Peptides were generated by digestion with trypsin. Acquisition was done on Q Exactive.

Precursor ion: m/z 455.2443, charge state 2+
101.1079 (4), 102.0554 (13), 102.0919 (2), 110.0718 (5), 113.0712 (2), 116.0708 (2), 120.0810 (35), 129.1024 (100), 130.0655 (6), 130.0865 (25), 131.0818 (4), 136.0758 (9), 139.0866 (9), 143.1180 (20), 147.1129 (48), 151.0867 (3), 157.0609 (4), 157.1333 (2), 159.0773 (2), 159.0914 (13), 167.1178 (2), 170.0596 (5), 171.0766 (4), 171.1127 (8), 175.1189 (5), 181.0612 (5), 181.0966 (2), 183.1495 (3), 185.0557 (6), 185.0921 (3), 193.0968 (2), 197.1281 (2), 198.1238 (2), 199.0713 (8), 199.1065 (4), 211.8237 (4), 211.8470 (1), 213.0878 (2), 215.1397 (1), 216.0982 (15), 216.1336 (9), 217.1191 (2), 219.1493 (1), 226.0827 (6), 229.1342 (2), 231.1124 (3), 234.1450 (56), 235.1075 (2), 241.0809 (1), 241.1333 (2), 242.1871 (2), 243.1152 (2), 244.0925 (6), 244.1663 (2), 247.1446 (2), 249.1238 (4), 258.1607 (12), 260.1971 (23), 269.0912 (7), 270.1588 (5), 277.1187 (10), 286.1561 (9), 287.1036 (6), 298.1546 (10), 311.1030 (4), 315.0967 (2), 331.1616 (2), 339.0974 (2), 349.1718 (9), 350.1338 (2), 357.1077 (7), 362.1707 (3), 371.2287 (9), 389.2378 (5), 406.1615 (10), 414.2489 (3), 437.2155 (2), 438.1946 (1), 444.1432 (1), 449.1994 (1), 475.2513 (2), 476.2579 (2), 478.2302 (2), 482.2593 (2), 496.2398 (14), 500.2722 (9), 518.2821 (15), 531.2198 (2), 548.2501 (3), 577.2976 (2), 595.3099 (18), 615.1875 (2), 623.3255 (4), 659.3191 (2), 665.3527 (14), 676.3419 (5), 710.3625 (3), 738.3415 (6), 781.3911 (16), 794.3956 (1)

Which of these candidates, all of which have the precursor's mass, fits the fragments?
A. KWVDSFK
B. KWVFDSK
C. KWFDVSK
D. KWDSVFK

Choice B, KWVFDSK. Matched b and y ion counts: 6 for A, 9 for B, 6 for C and 4 for D.

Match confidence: 0.99
Labelled peaks:
y1 147.1129
y2 234.1450
y3 349.1718
y4 496.2398
y5 595.3099
y5²⁺ 298.1546
y6 781.3911
b3 414.2489
b5 676.3419
y1-H2O 129.1024
y1-NH3 130.0865
y2-H2O 216.1336
y2-NH3 217.1191
y3-H2O 331.1616
y4-H2O 478.2302
y5-H2O 577.2976
b5-NH3 659.3191
a1 101.1079
internal-FDS 350.1338
internal-VFD 362.1707
internal-WVFD 548.2501
imm F 120.0810
imm W 159.0914